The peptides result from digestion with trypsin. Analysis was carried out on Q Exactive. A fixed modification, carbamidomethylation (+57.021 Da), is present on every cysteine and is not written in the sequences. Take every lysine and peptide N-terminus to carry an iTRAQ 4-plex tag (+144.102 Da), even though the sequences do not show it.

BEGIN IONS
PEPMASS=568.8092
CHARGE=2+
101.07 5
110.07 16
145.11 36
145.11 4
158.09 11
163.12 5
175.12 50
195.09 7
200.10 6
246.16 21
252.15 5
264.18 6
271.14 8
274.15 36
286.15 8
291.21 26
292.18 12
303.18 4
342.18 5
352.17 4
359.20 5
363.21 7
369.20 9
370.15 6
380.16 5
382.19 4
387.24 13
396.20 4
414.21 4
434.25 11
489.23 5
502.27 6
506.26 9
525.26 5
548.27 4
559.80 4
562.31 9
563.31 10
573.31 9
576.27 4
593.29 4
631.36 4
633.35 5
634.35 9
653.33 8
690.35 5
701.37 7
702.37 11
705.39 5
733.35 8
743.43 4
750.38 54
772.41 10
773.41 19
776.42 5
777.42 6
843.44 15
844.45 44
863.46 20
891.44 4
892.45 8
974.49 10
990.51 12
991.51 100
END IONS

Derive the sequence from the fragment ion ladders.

Precursor at m/z 568.8092 and 2+, hence neutral mass 1135.604 Da.

The y series is read from the C-terminus and starts from water plus a proton (19.018):
y1 175.12: +156.10 = R
y3 369.20: +194.08 = tentatively G + H, order unknown
y4 506.26: +137.06 = H
y5 653.33: +147.07 = F
y6 750.38: +97.05 = P
y7 863.46: +113.08 = L/I
Taking the last y ion from MH+ leaves 273.15 = E with the terminal +144.10

b ions in order from the N-terminus, measured from a proton (1.007):
b1 274.15: +273.14 = E with the terminal +144.10
b2 387.24: +113.09 = L/I
b4 631.36: +244.12 = tentatively F + P, or L/I + M, order unknown

The steps fix ELPFH(194.08 Da)R, where a mass stands for residues that they leave open. I and L are not distinguished.

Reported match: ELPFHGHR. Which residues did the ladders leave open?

- GH: calculated 194.080, observed 194.08
Whole peptide: calculated 1135.601 Da, measured 1135.604.

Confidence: secure
Peak annotations: [(110.07, "imm H"), (145.11, "whole tag"), (158.09, "y1-NH3+"), (175.12, "y1+"), (246.16, "a1+"), (274.15, "b1+"), (352.17, "y3-NH3+"), (369.20, "y3+"), (382.19, "PFH internal"), (387.24, "b2+"), (489.23, "y4-NH3+"), (506.26, "y4+"), (559.80, "p-H2O++"), (576.27, "PFHGH internal"), (631.36, "b4+"), (653.33, "y5+"), (733.35, "y6-NH3+"), (750.38, "y6+"), (863.46, "y7+")]